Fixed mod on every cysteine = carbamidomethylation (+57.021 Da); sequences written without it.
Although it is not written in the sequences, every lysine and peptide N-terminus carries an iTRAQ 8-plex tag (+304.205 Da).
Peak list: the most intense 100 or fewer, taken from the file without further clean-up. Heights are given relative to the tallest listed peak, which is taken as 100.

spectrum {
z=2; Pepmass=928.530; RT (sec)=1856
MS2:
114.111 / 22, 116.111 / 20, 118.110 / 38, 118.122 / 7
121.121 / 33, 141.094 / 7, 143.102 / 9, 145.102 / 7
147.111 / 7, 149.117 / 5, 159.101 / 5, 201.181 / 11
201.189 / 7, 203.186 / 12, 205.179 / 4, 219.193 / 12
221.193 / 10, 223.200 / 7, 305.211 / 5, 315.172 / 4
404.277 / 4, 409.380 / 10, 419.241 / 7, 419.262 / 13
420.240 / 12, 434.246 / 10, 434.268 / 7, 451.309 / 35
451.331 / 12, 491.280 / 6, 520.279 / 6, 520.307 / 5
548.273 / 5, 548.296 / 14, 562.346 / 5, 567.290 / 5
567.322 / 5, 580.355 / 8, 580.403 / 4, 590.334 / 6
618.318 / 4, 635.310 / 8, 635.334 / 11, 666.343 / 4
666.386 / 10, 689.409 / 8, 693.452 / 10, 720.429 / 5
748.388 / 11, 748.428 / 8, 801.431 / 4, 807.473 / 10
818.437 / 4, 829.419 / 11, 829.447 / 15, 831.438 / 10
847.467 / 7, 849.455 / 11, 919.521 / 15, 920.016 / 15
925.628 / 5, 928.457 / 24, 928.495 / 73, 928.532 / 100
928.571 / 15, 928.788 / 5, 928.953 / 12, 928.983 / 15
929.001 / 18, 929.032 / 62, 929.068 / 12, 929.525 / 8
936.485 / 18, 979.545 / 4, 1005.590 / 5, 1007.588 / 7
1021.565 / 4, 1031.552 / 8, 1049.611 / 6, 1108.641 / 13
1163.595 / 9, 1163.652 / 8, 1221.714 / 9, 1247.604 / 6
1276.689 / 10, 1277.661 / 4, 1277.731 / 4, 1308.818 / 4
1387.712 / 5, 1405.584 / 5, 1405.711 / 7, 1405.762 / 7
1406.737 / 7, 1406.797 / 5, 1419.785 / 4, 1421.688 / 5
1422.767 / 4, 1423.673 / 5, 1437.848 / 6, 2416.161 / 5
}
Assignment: NESLTSLNLEK (99%)
PTMs: only the fixed ones; Chemical formula: C66[13C]14H138N20[15N]2O27; Calculated monoisotopic mass: 1855.0512 Da; Intensity explained: 34%; Bond coverage: 10 of 10; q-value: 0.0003; Protein's organism: Felis catus; Order not fixed by the main ion series: none
Interpreted peaks: 451.309 = y1, 580.355 = y2, 693.452 = y3, 807.473 = y4, 1007.588 = y6, 1108.641 = y7, 1221.714 = y8, 419.262 = b1, 548.296 = b2, 635.334 = b3, 748.428 = b4, 849.455 = b5, 936.485 = b6, 1163.595 = b8, 1276.689 = b9, 1405.762 = b10, 562.346 = y2-H2O, 1419.785 = y10-H2O, 831.438 = b5-H2O, 1031.552 = b7-H2O, 1387.712 = b10-H2O, 520.307 = a2, 919.521 = prec-H2O^2, 305.211 = tag ion, 114.111 = reporter, 116.111 = reporter, 118.110 = reporter, 118.122 = reporter, 121.121 = reporter, 920.016 = prec-H2O^2 isotope

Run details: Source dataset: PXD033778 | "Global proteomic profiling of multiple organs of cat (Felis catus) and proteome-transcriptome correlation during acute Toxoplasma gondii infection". The material is from Felis catus. Sample conditions: time: 7 days post-infection. Proteolytic enzyme: trypsin. The peptides were measured on TripleTOF 5600.